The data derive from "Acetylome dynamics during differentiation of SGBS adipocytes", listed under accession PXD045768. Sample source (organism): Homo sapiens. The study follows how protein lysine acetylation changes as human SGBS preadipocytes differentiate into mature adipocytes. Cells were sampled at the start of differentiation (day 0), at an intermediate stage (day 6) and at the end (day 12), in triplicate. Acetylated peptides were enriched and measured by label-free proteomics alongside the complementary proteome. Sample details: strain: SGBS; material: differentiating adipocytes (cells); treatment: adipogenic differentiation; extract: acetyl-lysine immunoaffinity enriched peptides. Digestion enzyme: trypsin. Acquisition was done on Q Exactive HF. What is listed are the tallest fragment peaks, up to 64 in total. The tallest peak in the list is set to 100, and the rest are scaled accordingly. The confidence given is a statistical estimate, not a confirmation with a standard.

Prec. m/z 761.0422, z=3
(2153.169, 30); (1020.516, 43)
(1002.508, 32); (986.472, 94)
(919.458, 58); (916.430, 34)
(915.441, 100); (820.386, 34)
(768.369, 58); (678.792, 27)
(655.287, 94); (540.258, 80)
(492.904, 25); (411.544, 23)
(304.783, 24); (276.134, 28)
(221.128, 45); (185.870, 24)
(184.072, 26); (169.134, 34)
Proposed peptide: VDPNHSGLVTFQAFIDFMSR (90%)
Modifications: none | Chemical formula: C103H153N27O30S | Precursor error: +2.2 ppm | Matched intensity: 68% | Bond coverage: 8 of 19 | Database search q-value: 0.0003 | Protein: Alpha-actinin-4 (ACTN4, O43707) | Residues: 818-837 | Measured neutral mass: 2280.105 Da | Specificity: one end was not made by the enzyme | Order not shown by the fragments: V1-L8, F11-Q12, F17-R20
Assigned peaks: 915.441: y7, 986.472: y8, 655.287: y5, 540.258: y4, 919.458: b9, 768.369: y6, 1020.516: b10, 820.386: b8, 1002.508: b10-H2O, 276.134: internal FQ